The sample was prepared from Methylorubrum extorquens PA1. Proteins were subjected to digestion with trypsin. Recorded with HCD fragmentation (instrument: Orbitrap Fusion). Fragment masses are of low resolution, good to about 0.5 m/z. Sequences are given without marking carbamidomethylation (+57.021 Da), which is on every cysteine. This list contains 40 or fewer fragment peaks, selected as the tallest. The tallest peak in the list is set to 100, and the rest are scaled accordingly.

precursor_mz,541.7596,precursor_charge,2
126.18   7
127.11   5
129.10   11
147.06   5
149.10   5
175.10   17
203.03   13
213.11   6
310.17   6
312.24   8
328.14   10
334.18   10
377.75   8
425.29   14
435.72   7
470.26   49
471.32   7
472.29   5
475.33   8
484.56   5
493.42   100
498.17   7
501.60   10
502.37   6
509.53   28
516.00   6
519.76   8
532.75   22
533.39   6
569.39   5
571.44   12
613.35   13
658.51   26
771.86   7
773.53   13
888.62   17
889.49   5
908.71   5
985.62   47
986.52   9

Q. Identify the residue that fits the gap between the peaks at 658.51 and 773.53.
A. The gap amounts to 115.02; the matching residue is aspartate (D) at residue mass 115.03.

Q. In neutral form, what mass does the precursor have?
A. Neutral mass = 2 × (m/z − 1.00728) = 1081.505 Da.

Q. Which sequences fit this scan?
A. PPDDSTPPTR
Probability correct: 0.99

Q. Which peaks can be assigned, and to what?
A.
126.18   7 ?
127.11   5 ?
129.10   11 ?
147.06   5 ?
149.10   5 ?
175.10   17 y1
203.03   13 ?
213.11   6 ?
310.17   6 b3
312.24   8 ?
328.14   10 ?
334.18   10 ?
377.75   8 ?
425.29   14 b4
435.72   7 ?
470.26   49 y4
471.32   7 y4 13C
472.29   5 ?
475.33   8 ?
484.56   5 ?
493.42   100 y9++
498.17   7 ?
501.60   10 ?
502.37   6 ?
509.53   28 ?
516.00   6 ?
519.76   8 ?
532.75   22 parent-H2O++
533.39   6 ?
569.39   5 ?
571.44   12 y5
613.35   13 b6
658.51   26 y6
771.86   7 ?
773.53   13 y7
888.62   17 y8
889.49   5 y8 13C
908.71   5 b9
985.62   47 y9
986.52   9 y9 13C

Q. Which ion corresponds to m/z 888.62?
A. m/z 888.62 is labelled y8, which refers to the last 8 residues (DDSTPPTR), charge 1+.

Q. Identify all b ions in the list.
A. b3, b4, b6 and b9.

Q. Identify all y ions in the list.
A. y1, y4, y5, y6, y7, y8 and y9.

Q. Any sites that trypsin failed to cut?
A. It has none.